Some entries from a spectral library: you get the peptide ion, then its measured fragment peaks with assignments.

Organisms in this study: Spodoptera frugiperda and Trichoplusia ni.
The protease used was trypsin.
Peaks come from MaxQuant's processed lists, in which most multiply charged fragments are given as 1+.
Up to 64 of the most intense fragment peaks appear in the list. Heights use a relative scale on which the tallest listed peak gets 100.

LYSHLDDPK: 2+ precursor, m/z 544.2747
129.102 11 y1-H2O
130.086 2 y1-NH3
136.076 11 imm(Y)
147.113 14 y1
174.055 3
178.211 1
197.103 3 SH-CO internal
209.128 2
225.099 8 SH internal
226.155 14 y2-H2O
227.139 2 y2-NH3
244.166 100 y2
249.160 13 a2
251.150 2 HL internal
277.154 4 b2
303.203 2
338.182 4 SHL internal
366.177 2 HLD internal
388.160 3 YSH internal
406.201 2 y7²⁺
453.211 3 SHLD internal
455.239 1
473.251 6 a4
474.218 2 y4
481.205 20 HLDD internal
483.235 3 b4-H2O
486.310 2
487.732 2 y8²⁺
501.246 11 b4
526.335 6
527.320 7
550.226 3
568.236 35
586.339 4 a5
587.304 5 y5
614.331 8 b5
616.275 2
703.329 2
713.284 2
724.358 4 y6
729.358 6 b6
731.299 13
767.334 2
811.395 19 y7
826.374 6 b7-H2O
844.384 65 b7
974.456 4 y8
1087.547 3 p
Chance of being right: 0.99

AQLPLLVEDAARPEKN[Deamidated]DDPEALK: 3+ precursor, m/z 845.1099
147.113 3 y1
178.236 2
183.077 10 b2-NH3
183.150 8 LP-CO internal
200.103 42 b2
211.144 10 LP internal
213.160 1 LV internal
298.141 3 PEA internal
313.187 5 b3
324.228 9 LPL internal
331.234 5 y3
358.210 4
423.297 1 PLLV internal
557.330 32 y5
672.357 3 y6
707.360 3
758.915 2
759.432 2
778.748 2 y21³⁺
787.390 5 y7
820.440 1
832.906 3
833.416 3
835.399 2 y15²⁺
835.914 2
876.916 2
902.412 7 y8
965.543 3
967.494 1
981.476 1
998.446 1
1010.519 1
1062.557 7
1167.616 8 y21²⁺
1220.644 2
1242.524 2
1256.592 2 y11
1319.730 4
1341.594 5
1419.771 4
1434.769 6
1454.673 3
1455.644 2
1549.773 6
1554.776 5 y14
1567.757 3
1664.821 22
1666.803 3
1777.887 3
1798.858 14 y16
1897.917 24 y17
1989.806 2
2011.003 29 y18
2075.030 3
2203.131 8
2221.134 100 y20
Chance of being right: 0.99

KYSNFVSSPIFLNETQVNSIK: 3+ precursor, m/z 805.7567
120.081 70 imm(F)
129.103 11 y1-H2O
135.848 11
136.076 13 imm(Y)
147.083 11
147.112 14 y1
172.059 10
244.093 22 NE internal
262.406 13
347.227 19 y3
401.522 13
461.273 25 y4
525.783 14
560.342 17 y5
668.376 42
688.401 21 y6
789.449 19 y7
895.428 26 b8-H2O
913.445 23 b8
918.489 25 y8
1032.529 26 y9
1033.518 23
1123.581 100 b10
1145.628 18 y10
1270.633 17 b11
1292.684 17 y11
1500.563 16
1841.551 17
1989.601 25
Chance of being right: 0.99

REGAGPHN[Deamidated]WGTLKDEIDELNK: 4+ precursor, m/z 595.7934
120.426 1
126.912 1
129.095 2
129.103 25 y1-H2O
130.087 3 y1-NH3
135.213 2
147.113 4 y1
174.259 2
209.453 2
226.119 4 AGP internal
244.129 4 y2-NH3
245.077 3 DE internal
256.108 2
261.156 10 y2
266.320 2
281.047 2
355.071 9
356.072 11
357.068 33
362.180 8
362.412 2
471.235 17 b5
503.284 3 y4
503.724 3 b9²⁺
568.280 3 b6
588.620 2
618.310 7 y5
631.300 3
669.982 3
677.345 10 a7
705.344 11 b7
705.351 7
722.371 3
731.401 5 y6
745.698 3
807.096 2
820.370 41 b8
825.398 3 b15²⁺
830.417 2
838.403 3 y14²⁺
860.440 4 y7
975.467 17 y8
1146.511 30 b11-H2O
1164.521 13 b11
1277.605 8 b12
1520.723 6 b14
1560.796 17 y13
1649.763 6 b15
1734.862 7
1877.879 8 b17
2362.157 15
2381.167 100
Chance of being right: 0.99